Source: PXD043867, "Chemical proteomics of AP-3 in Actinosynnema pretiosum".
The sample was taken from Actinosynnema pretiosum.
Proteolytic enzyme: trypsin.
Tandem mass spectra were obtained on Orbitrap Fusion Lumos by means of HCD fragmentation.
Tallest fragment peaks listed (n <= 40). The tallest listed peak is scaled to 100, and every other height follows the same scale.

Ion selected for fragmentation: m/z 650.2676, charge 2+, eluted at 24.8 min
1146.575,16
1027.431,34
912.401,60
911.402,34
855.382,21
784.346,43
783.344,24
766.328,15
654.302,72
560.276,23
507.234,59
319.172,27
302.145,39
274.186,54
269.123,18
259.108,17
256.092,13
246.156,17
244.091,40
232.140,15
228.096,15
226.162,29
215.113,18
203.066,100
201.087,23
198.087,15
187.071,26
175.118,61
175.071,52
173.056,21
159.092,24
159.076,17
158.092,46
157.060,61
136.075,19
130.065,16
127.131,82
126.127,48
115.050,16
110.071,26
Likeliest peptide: SDADGAEFGMSGR
Estimated probability: 0.99
Formula: C51H78N16O22S
Calculated monoisotopic mass: 1298.5197 Da
Precursor error: +0.7 ppm
Bond coverage: 8 of 12
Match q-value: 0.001
Protein match: SRPBCC domain-containing protein (KCV87_25035, A0AA45L3E4)
Species: Actinosynnema pretiosum
Residues the ladder does not order: S1-D2, A3-D4, G5-A6, G9-M10
Explained peaks: 158.092 y1-NH3 | 159.076 DA-CO internal | 173.056 DG internal | 175.071 a2 | 175.118 y1 | 187.071 DA internal | 201.087 AE internal | 203.066 b2 | 215.113 y2-NH3 | 232.140 y2 | 244.091 ADG internal | 256.092 b3-H2O | 302.145 y3-NH3 | 319.172 y3 | 507.234 y5 | 654.302 y6 | 783.344 y7 | 911.402 y9